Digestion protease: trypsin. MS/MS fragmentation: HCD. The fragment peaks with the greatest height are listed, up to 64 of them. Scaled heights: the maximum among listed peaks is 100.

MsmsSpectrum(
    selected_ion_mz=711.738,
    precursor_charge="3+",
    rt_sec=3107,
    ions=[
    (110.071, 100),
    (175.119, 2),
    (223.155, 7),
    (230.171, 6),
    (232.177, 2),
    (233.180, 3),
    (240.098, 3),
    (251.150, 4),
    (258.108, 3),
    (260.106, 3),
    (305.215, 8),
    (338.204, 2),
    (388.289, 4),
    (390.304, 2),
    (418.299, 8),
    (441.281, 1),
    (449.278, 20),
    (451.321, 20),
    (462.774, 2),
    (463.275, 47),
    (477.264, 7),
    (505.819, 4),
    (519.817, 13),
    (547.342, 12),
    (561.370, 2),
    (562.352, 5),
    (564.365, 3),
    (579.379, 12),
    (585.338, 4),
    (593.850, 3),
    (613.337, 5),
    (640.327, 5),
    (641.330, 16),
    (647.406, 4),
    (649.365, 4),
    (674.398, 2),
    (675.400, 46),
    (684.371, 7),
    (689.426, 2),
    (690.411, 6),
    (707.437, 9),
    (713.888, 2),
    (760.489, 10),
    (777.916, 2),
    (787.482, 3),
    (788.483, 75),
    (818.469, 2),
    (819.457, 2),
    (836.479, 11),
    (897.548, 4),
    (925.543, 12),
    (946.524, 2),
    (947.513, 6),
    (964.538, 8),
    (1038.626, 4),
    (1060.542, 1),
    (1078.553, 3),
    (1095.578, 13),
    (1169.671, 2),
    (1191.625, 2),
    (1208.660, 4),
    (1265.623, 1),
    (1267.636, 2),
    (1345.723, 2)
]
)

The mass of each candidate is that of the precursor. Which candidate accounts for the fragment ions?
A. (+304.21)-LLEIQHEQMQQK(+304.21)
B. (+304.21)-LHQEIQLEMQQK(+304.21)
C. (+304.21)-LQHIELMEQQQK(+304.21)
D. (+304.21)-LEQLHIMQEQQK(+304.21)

D = (+304.21)-LEQLHIMQEQQK(+304.21). Matched b and y ions stand at 9 for A, 9 for B, 15 for C and 21 for D.

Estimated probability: 99%
Peak identities:
110.071 → imm(H)
223.155 → internal LH-CO
240.098 → internal EQ-H2O
251.150 → internal LH
258.108 → internal EQ
260.106 → internal MQ
305.215 → tag ion
390.304 → a(1)
418.299 → b(1)
451.321 → y(1)
463.275 → b(5)++
519.817 → b(6)++
547.342 → b(2)
561.370 → y(2)-H2O
562.352 → y(2)-NH3
579.379 → y(2)
585.338 → b(7)++
647.406 → a(3)
649.365 → b(8)++
675.400 → b(3)
689.426 → y(3)-H2O
690.411 → y(3)-NH3
707.437 → y(3)
713.888 → b(9)++
760.489 → a(4)
777.916 → b(10)++
788.483 → b(4)
818.469 → y(4)-H2O
819.457 → y(4)-NH3
836.479 → y(4)
897.548 → a(5)
925.543 → b(5)
946.524 → y(5)-H2O
947.513 → y(5)-NH3
964.538 → y(5)
1038.626 → b(6)
1078.553 → y(6)-NH3
1095.578 → y(6)
1169.671 → b(7)
1208.660 → y(7)
1345.723 → y(8)